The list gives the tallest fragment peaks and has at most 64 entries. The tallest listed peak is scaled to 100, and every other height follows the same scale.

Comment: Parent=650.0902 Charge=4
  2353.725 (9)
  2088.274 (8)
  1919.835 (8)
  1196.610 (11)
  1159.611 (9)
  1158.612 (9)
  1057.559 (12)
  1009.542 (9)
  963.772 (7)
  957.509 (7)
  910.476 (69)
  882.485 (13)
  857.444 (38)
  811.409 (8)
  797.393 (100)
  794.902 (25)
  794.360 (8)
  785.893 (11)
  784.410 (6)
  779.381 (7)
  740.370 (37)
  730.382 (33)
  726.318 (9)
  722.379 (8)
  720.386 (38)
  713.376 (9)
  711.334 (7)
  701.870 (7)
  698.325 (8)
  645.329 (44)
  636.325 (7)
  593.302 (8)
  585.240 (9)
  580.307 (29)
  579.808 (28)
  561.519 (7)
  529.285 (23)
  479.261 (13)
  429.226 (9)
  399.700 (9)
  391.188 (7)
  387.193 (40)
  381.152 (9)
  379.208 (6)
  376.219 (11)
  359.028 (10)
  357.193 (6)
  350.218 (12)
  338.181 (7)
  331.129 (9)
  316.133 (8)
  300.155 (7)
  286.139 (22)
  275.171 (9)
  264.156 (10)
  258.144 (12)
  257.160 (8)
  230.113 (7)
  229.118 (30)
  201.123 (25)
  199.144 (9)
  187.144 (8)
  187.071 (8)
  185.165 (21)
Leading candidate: VIHENFGIVEGLMTTVHATTATQK
Probability correct: 99%
Alternative assignments: n/a
PTMs: none
Molecular formula: C114H185N31O36S
Calculated mass: 2596.3319 Da
Matched intensity: 75%
Backbone bonds with an ion: 16 of 23
From protein: Glyceraldehyde-3-phosphate dehydrogenase (Cthe_0137, A3DBP9)
Protein positions: 162-185
Species: Acetivibrio thermocellus
Order not fixed by the main ion series: V1-H3, T15-V16, A18-A21, Q23-K24
Peaks accounted for:
| m/z | ion |
|---|---|
| 185.165 | a(2) |
| 187.071 | internal EG |
| 201.123 | internal TV |
| 229.118 | internal VE |
| 230.113 | internal TQ |
| 257.160 | y(2)-H2O |
| 258.144 | y(2)-NH3 |
| 275.171 | y(2) |
| 286.139 | internal VEG |
| 300.155 | internal EGL |
| 338.181 | internal TVH |
| 350.218 | b(3) |
| 376.219 | y(3) |
| 381.152 | internal HEN |
| 429.226 | y(8)²⁺ |
| 479.261 | b(4) |
| 529.285 | y(10)²⁺ |
| 579.808 | y(11)²⁺ |
| 580.307 | y(11)²⁺ isotope |
| 593.302 | b(5) |
| 636.325 | y(12)-H2O²⁺ |
| 645.329 | y(12)²⁺ |
| 701.870 | y(13)²⁺ |
| 720.386 | y(7) |
| 730.382 | y(14)²⁺ |
| 740.370 | b(6) |
| 779.381 | b(7)-H2O |
| 785.893 | y(15)-H2O²⁺ |
| 794.902 | y(15)²⁺ |
| 797.393 | b(7) |
| 857.444 | y(8) |
| 882.485 | a(8) |
| 910.476 | b(8) |
| 1009.542 | b(9) |
| 1057.559 | y(10) |
| 1158.612 | y(11) |
| 1159.611 | y(11) isotope |

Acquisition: Conditions of this sample: organism: SEM1b microbial consortium (Ruminiclostridium thermocellum, Coprothermobacter proteolyticus, Methanothermobacter thermautotrophicus and others); material: cells from culture; medium: spruce cellulose medium; time: 13 h. enzyme=trypsin. MS/MS on Q Exactive, fragmentation by HCD.